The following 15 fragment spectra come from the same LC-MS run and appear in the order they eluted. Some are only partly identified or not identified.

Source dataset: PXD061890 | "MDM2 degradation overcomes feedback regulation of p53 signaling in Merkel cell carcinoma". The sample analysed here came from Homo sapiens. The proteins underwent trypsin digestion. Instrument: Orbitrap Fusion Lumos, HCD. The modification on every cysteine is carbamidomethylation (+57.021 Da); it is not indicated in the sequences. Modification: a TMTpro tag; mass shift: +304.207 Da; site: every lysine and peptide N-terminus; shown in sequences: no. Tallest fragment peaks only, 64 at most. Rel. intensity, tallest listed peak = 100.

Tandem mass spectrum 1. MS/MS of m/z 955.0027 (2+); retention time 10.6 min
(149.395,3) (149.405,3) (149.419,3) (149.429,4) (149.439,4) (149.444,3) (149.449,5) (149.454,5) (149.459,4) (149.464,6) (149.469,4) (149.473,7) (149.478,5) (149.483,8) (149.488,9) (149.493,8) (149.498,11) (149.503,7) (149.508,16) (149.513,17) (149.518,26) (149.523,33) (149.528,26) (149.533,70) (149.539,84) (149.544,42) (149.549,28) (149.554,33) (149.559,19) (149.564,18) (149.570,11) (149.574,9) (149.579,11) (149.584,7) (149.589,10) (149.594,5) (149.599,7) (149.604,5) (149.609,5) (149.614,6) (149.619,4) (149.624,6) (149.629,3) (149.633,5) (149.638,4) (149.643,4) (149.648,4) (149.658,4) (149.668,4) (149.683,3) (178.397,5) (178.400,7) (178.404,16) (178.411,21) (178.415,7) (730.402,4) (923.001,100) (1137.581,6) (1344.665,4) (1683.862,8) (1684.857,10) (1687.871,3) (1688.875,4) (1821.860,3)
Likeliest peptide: M(+15.99)IGQATAADQEK and a sodium ion in place of a proton (+21.982 Da), position not fixed by the fragments (0.40)
Marked peaks: 1344.665 y10, 1137.581 b9-CH4SO, 923.001 precursor-CH4SO++

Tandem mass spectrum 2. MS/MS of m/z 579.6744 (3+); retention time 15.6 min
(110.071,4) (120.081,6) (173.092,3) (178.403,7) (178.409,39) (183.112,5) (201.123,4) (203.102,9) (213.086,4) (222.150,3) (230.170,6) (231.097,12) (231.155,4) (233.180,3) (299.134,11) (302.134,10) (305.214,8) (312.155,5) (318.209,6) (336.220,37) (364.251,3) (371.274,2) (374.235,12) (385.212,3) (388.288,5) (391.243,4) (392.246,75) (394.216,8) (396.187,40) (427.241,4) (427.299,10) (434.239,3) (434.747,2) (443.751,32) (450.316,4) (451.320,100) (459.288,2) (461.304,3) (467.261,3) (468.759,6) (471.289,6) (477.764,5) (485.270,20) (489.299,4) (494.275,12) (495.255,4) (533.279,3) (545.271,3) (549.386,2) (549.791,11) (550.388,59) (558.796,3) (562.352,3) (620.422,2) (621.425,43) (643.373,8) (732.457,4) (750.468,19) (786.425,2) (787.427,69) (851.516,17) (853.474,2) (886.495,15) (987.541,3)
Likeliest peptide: SPP(+15.99)GQVTEAVK (0.40)
Marked peaks: 451.320 y1, 550.388 y2, 621.425 y3, 750.468 y4, 851.516 y5, 392.246 b1, 489.299 b2, 787.427 b5, 886.495 b6, 987.541 b7, 732.457 y4-H2O, 471.289 b2-H2O, 364.251 a1, 461.304 a2, 183.112 internal VT-H2O, 201.123 internal VT, 203.102 internal TE-CO, 213.086 internal TE-H2O, 231.097 internal TE, 299.134 internal P(+15.99)GQ, 302.134 internal TEA, 396.187 internal PP(+15.99)GQ, 495.255 internal PP(+15.99)GQV, 305.214 tag ion

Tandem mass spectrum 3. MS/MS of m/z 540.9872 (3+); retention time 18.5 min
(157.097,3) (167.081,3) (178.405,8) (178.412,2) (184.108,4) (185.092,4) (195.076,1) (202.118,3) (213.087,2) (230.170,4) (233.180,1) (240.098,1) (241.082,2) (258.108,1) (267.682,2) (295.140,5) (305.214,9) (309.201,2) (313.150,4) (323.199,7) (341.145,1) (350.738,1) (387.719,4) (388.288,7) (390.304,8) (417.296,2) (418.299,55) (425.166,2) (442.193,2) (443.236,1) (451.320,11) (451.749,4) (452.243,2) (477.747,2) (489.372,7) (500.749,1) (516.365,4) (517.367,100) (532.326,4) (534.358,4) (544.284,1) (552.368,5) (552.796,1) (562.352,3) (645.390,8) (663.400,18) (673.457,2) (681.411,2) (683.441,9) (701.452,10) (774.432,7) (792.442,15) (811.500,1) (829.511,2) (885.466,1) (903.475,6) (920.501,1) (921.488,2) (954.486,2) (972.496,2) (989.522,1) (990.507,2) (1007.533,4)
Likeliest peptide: unassigned

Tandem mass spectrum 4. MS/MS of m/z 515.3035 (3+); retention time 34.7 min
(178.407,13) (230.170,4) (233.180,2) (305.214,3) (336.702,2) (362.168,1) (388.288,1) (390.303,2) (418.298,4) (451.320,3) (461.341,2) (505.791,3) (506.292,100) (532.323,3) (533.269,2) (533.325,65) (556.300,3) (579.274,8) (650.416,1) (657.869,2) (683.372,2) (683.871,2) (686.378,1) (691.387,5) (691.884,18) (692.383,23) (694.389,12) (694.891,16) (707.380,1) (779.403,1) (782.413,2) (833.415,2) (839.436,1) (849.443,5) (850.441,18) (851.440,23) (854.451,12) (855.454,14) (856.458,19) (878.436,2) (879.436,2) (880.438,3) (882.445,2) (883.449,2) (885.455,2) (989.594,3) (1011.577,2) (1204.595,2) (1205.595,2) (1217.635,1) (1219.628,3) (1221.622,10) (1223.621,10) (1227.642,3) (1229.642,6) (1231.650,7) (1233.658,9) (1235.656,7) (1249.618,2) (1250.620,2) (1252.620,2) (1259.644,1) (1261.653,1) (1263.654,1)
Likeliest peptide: LDPLEQAK with a sodium ion in place of a proton (+21.982 Da); the site is not settled (0.80)
Marked peaks: 451.320 y1, 650.416 y3, 1011.577 y6, 506.292 y6++, 418.298 b1, 533.325 b2, 390.303 a1, 362.168 internal PLE(+21.98), 305.214 tag ion

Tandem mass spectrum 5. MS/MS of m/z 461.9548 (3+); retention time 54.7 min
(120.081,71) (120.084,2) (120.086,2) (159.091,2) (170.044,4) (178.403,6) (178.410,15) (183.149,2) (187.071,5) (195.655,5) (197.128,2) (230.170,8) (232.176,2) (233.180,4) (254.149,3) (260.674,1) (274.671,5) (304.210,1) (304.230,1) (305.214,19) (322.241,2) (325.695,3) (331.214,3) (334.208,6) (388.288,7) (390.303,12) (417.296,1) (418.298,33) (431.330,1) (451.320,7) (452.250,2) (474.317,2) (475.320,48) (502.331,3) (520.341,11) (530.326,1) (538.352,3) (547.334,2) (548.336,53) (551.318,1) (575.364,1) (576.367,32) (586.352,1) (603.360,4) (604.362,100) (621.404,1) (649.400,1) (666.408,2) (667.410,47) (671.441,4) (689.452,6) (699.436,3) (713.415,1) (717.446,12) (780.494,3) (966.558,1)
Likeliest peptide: IGELFS(-18.01)K (0.90)
Marked peaks: 451.320 y1, 520.341 y2, 260.674 y2++, 667.410 y3, 334.208 y3++, 780.494 y4, 966.558 y6, 418.298 b1, 475.320 b2, 604.362 b3, 717.446 b4, 502.331 y2-H2O, 649.400 y3-H2O, 325.695 y3-NH3++, 586.352 b3-H2O, 699.436 b4-H2O, 390.303 a1, 576.367 a3, 689.452 a4, 187.071 internal GE, 120.081 Imm-F, 305.214 tag ion

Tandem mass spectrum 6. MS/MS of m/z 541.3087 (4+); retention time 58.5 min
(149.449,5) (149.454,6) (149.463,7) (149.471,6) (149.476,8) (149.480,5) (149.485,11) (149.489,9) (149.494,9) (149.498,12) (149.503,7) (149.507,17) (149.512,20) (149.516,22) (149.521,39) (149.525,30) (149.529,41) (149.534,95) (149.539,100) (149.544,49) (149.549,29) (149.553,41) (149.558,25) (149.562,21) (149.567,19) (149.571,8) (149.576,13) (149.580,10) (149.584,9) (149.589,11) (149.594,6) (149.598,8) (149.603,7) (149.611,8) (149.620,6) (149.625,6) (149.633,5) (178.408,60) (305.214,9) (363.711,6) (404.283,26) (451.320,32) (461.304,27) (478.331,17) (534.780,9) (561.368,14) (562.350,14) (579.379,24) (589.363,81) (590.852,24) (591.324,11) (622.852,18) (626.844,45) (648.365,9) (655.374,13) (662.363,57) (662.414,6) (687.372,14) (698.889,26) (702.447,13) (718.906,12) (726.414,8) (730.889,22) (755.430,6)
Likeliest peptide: VGQLSEGAIAAIM(+15.99)QK with a sodium ion in place of a proton (+21.982 Da) (unlocalised) (0.90)
Marked peaks: 451.320 y1, 579.379 y2, 726.414 y3, 363.711 y3++, 687.372 y10++, 730.889 y11++, 404.283 b1, 461.304 b2, 589.363 b3, 702.447 b4, 562.350 y2-NH3, 662.414 y3-CH4SO, 655.374 y10-CH4SO++, 698.889 y11-CH4SO++, 561.368 a3, 305.214 tag ion

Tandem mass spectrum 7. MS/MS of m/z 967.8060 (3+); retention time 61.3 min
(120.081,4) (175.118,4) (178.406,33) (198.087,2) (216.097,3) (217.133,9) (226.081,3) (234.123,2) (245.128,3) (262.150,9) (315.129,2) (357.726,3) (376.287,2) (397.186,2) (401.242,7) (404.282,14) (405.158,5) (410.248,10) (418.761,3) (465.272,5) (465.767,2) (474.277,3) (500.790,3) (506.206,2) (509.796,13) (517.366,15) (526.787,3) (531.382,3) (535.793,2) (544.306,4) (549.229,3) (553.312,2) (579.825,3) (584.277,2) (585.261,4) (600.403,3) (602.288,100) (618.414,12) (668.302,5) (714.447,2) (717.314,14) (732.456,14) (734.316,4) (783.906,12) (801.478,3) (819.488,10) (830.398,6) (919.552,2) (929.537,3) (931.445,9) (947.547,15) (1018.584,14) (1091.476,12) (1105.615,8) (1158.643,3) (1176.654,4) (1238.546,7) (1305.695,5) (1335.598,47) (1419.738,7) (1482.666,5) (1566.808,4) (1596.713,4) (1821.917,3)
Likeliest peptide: VLTNSQASAENFPFCTIDPNESR (0.99)
Marked peaks: 175.118 y1, 262.150 y2, 602.288 y5, 717.314 y6, 830.398 y7, 931.445 y8, 1091.476 y9, 1238.546 y10, 1335.598 y11, 668.302 y11++, 1482.666 y12, 1596.713 y13, 404.282 b1, 517.366 b2, 618.414 b3, 732.456 b4, 819.488 b5, 947.547 b6, 1018.584 b7, 1105.615 b8, 1176.654 b9, 1305.695 b10, 1419.738 b11, 1566.808 b12, 584.277 y5-H2O, 585.261 y5-NH3, 600.403 b3-H2O, 714.447 b4-H2O, 801.478 b5-H2O, 929.537 b6-H2O, 1158.643 b9-H2O, 376.287 a1, 919.552 a6, 198.087 internal TN-H2O, 216.097 internal TN, 217.133 internal FP-CO, 245.128 internal FP, 315.129 internal AEN, 405.158 internal PFC, 506.206 internal PFCT, 734.316 internal PFCTID, 120.081 Imm-F

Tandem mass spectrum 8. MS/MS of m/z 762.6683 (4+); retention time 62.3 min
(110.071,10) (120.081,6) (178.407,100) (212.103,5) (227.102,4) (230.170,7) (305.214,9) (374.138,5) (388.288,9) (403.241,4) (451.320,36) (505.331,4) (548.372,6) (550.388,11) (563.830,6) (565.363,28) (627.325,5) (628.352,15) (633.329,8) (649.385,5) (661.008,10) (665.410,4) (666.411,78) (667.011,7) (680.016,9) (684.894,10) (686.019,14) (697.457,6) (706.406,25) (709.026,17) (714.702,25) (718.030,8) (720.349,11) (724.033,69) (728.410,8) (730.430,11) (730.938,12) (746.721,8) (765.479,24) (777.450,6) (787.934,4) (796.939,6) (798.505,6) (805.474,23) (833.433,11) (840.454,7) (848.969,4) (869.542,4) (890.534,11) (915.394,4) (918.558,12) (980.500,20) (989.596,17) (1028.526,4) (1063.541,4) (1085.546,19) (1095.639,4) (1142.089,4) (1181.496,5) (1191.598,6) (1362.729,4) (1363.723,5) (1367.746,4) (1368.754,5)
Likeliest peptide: SLSNVIAHEISHSW(+31.99)TGNLVTNK (0.85)
Marked peaks: 451.320 y1, 565.363 y2, 666.411 y3, 765.479 y4, 505.331 b2, 706.406 b4, 805.474 b5, 918.558 b6, 989.596 b7, 563.830 b8++, 628.352 b9++, 684.894 b10++, 728.410 b11++, 796.939 b12++, 840.454 b13++, 633.329 b14+++, 667.011 b15+++, 1028.526 b16++, 686.019 b16+++, 1085.546 b17++, 724.033 b17+++, 1142.089 b18++, 649.385 y3-NH3, 787.934 b12-H2O++, 110.071 Imm-H, 305.214 tag ion

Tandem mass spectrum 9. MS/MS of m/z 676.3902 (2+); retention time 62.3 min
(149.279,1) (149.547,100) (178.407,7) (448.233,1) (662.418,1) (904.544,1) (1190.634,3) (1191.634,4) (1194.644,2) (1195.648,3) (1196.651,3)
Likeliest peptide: PLFLELCR (0.65)
Marked peaks: 448.233 y3, 662.418 b3, 904.544 b5

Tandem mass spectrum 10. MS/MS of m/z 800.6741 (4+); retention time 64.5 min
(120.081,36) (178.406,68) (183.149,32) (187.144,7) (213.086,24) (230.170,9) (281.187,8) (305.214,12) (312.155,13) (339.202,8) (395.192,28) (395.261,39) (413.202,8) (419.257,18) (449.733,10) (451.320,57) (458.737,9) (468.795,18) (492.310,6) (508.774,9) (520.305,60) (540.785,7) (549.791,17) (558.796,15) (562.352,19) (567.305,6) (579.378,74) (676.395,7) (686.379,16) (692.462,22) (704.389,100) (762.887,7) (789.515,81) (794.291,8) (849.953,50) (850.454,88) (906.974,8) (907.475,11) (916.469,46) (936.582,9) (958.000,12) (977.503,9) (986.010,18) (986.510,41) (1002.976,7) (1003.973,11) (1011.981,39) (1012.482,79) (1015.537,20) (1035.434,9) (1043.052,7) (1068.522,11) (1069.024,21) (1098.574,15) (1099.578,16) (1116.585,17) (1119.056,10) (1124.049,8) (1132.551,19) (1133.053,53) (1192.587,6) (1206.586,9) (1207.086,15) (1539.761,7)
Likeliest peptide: NTPSPDVTLGTNPGTEDIQFPIQK and a sodium ion in place of a proton (+21.982 Da), position not fixed by the fragments (0.90)
Marked peaks: 451.320 y1, 579.378 y2, 692.462 y3, 789.515 y4, 395.261 y4++, 936.582 y5, 468.795 y5++, 849.953 y12++, 906.974 y13++, 986.010 y15++, 419.257 b1, 520.305 b2, 704.389 b4, 916.469 b6, 1015.537 b7, 1116.585 b8, 562.352 y2-NH3, 977.503 y15-NH3++, 686.379 b4-H2O, 1098.574 b8-H2O, 492.310 a2, 676.395 a4, 213.086 internal PD, 312.155 internal PDV, 339.202 internal PIQ, 413.202 internal PDVT, 120.081 Imm-F, 305.214 tag ion, 850.454 y12++ iso1, 907.475 y13++ iso1, 986.510 y15++ iso1, 1099.578 b8-H2O iso1

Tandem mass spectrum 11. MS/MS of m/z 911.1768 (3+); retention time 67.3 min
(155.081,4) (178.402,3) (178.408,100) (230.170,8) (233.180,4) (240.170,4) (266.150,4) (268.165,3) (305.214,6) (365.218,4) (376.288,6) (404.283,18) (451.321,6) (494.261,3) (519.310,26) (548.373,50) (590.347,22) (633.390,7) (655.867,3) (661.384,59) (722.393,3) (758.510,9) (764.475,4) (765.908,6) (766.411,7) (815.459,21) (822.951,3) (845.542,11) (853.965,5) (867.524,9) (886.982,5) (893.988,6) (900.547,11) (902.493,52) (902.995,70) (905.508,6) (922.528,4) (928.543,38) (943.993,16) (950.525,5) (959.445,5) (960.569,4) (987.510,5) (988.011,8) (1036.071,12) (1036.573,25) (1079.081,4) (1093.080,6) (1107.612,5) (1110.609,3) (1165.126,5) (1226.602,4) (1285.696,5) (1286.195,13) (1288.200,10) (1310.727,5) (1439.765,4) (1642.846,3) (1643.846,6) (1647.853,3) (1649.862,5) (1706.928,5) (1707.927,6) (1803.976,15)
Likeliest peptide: no reliable match

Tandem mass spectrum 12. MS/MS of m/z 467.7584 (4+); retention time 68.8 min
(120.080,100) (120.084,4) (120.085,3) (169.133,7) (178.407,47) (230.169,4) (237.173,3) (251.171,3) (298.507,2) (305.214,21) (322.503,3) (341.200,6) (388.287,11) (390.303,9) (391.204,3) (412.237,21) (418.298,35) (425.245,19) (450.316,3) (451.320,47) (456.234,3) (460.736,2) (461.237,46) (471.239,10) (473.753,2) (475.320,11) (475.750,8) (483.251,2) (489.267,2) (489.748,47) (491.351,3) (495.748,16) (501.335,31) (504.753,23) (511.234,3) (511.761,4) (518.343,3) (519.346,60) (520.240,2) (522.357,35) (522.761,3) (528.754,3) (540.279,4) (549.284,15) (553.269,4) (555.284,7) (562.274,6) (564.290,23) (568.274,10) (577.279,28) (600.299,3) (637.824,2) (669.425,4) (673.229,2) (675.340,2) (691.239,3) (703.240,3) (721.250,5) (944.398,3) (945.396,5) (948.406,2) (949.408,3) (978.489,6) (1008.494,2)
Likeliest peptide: LTPVPDSFFAK + a calcium ion in place of two protons (+37.947 Da) (site open) (0.90)
Marked peaks: 451.320 y1, 522.357 y2, 669.425 y3, 528.754 y6++, 577.279 y7++, 675.340 y9++, 418.298 b1, 519.346 b2, 520.240 y6-NH3++, 568.274 y7-H2O++, 501.335 b2-H2O, 390.303 a1, 491.351 a2, 703.240 internal PD(+37.95)SFFA, 120.080 Imm-F, 305.214 tag ion

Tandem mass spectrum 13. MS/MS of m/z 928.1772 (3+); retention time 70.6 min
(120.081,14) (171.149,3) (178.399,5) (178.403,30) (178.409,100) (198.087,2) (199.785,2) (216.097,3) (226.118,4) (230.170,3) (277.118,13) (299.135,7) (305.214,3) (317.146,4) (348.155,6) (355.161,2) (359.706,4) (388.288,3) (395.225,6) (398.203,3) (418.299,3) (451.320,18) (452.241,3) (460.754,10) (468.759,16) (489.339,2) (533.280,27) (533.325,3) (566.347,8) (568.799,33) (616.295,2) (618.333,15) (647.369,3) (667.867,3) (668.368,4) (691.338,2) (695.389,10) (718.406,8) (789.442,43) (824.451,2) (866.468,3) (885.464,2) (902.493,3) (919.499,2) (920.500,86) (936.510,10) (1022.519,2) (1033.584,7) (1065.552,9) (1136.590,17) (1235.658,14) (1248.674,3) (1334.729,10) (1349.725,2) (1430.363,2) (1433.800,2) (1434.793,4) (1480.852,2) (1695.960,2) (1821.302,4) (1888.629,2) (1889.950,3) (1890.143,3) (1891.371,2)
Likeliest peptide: IN(+0.98)NAAFEAVVVTNTIPQEDK (0.95)
Marked peaks: 451.320 y1, 566.347 y2, 695.389 y3, 920.500 y5, 460.754 y5++, 1033.584 y6, 1248.674 y8, 1349.725 y9, 418.299 b1, 533.325 b2, 647.369 b3, 718.406 b4, 789.442 b5, 936.510 b6, 1065.552 b7, 1136.590 b8, 1235.658 b9, 1334.729 b10, 1433.800 b11, 902.493 y5-H2O, 452.241 y5-NH3++, 198.087 internal TN-H2O, 216.097 internal TN, 226.118 internal PQ, 277.118 internal FE, 299.135 internal TNT-H2O, 317.146 internal TNT, 348.155 internal AFE, 355.161 internal PQE, 120.081 Imm-F, 305.214 tag ion, 1434.793 b11 iso1

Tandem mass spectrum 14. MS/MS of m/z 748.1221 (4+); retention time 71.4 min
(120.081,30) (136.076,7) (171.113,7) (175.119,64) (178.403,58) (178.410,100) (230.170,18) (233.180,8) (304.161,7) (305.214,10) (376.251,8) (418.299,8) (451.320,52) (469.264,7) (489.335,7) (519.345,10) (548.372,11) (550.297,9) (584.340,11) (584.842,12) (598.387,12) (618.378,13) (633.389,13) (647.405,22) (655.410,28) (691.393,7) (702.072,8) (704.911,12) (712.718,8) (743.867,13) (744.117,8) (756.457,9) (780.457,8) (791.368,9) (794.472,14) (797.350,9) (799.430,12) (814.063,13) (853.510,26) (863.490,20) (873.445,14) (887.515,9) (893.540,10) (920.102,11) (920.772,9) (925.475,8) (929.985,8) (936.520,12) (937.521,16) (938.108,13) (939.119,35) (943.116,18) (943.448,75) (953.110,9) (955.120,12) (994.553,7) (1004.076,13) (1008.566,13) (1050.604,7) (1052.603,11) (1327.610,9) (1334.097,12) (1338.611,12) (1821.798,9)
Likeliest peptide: ALECFCQAASEVGKEEFLDR with a sodium ion in place of a proton (+21.982 Da) (unlocalised) (0.40)
Marked peaks: 175.119 y1, 550.297 y4, 791.368 y17+++, 376.251 b1, 489.335 b2, 618.378 b3, 925.475 b5, 1338.611 b9-NH3, 743.867 precursor-NH3++++, 120.081 Imm-F, 305.214 tag ion, 744.117 precursor-NH3++++ iso1

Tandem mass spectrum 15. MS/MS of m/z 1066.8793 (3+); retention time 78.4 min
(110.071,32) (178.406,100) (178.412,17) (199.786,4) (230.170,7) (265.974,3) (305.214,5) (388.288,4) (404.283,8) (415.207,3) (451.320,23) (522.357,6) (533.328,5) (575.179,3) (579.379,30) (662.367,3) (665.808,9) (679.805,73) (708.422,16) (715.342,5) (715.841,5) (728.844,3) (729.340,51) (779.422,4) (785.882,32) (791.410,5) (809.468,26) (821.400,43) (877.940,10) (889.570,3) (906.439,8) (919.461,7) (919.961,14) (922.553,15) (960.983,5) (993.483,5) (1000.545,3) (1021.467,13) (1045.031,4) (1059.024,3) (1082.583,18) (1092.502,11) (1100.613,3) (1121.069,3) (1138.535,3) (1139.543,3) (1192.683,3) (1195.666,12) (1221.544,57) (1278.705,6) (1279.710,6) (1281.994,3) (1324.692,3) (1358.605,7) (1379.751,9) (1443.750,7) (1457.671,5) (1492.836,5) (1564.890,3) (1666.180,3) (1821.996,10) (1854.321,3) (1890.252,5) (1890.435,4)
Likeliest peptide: VEEEDDAEHVLALTM(+15.99)LCLTEGAK at M+1 (0.99)
Marked peaks: 451.320 y1, 522.357 y2, 579.379 y3, 708.422 y4, 809.468 y5, 922.553 y6, 1082.583 y7, 1195.666 y8, 1443.750 y10, 404.283 b1, 533.328 b2, 662.367 b3, 791.410 b4, 906.439 b5, 1021.467 b6, 1092.502 b7, 1221.544 b8, 1358.605 b9, 679.805 b9++, 1457.671 b10, 729.340 b10++, 785.882 b11++, 821.400 b12++, 877.940 b13++, 1138.535 b17++, 1278.705 y9-CH4SO, 1324.692 y9-H2O, 1379.751 y10-CH4SO, 1492.836 y11-CH4SO, 919.461 b14-H2O++, 110.071 Imm-H, 305.214 tag ion, 919.961 b14-H2O++ iso1, 1279.710 y9-CH4SO iso1